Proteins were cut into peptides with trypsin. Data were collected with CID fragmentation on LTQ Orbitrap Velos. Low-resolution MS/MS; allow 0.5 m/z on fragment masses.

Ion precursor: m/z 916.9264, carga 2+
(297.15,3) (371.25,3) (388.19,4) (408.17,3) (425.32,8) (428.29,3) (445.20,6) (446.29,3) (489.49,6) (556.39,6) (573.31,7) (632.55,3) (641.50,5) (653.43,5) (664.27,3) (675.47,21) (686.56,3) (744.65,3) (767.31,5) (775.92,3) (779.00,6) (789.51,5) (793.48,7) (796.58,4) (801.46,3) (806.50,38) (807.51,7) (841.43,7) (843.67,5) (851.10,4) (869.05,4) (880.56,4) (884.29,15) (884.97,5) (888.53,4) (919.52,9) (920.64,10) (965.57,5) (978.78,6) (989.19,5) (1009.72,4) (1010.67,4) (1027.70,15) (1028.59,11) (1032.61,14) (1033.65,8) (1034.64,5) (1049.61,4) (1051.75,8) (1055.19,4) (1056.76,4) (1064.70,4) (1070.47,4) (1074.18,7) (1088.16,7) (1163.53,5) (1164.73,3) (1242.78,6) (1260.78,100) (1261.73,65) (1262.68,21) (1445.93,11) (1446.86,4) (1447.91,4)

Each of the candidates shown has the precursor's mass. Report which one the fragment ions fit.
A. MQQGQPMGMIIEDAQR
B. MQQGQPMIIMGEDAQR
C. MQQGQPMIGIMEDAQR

Best fit: B
Matched b and y fragment ions: 11 for A, 14 for B and 11 for C.

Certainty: 99%
Annotation:
| m/z | ion |
|---|---|
| 1260.78 | y11 |
| 1261.73 | y11 iso1 |
| 806.50 | y7 |
| 675.47 | y6 |
| 1027.70 | b9 |
| 1032.61 | y9 |
| 1445.93 | y13 |
| 1028.59 | b9 iso1 |
| 919.52 | y8 |
| 1033.65 | y9 iso1 |
| 807.51 | y7 iso1 |
| 573.31 | b5 |
| 489.49 | y4 |
| 556.39 | b5-NH3 |
| 1242.78 | y11-H2O |
| 445.20 | b4 |
| 789.51 | y7-NH3 |
| 653.43 | b6-NH3 |
| 1009.72 | b9-H2O |
| 1446.86 | y13 iso1 |
| 388.19 | b3 |
| 371.25 | b3-NH3 |
| 428.29 | b4-NH3 |
| 801.46 | b7 |